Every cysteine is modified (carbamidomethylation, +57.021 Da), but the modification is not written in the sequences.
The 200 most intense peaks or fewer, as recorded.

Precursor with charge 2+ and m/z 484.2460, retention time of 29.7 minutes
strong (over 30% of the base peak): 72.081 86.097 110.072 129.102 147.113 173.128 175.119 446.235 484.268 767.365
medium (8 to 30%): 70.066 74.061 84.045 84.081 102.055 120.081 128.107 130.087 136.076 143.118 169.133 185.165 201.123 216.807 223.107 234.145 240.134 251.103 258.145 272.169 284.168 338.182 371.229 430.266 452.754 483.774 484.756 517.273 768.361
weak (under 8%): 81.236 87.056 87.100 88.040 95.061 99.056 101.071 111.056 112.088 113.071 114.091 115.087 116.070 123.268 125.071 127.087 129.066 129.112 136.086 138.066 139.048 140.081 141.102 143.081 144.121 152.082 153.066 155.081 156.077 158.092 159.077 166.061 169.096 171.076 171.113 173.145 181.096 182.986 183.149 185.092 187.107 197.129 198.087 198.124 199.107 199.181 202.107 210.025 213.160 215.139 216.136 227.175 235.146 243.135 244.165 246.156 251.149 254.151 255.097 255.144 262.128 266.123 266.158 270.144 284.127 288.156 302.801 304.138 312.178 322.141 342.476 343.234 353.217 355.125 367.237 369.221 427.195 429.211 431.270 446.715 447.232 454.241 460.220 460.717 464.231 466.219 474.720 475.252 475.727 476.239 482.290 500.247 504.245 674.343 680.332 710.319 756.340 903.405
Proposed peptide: SISYAPSSR - 0.98
Calculated monoisotopic mass: 966.4771 Da
Mass error: +0.4 ppm
Intensity explained: 32%
Bonds covered: 5 of 8
Peak labels: 70.066 (imm(P)), 86.097 (imm(L/I)), 87.100 (imm(L/I) M+1), 112.088 (imm(R-NH3)), 129.112 (imm(R)), 136.076 (imm(Y)), 158.092 (y1-NH3+), 173.128 (a2+), 175.119 (y1+), 201.123 (b2+), 270.144 (b3-H2O+), 288.156 (b3+), 322.141 (internal SYA), 429.211 (y4-NH3+), 446.235 (y4+), 475.727 (p-NH3++), 500.247 (y5-NH3+), 504.245 (b5-H2O+), 517.273 (y5+), 680.332 (y6+), 767.365 (y7+)

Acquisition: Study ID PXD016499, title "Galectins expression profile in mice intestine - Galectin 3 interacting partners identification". Species: Mus musculus. Sample details: strain: C57BL/6; material: jejunum enterocytes. Enzyme: trypsin. For these spectra the fragmentation method was HCD.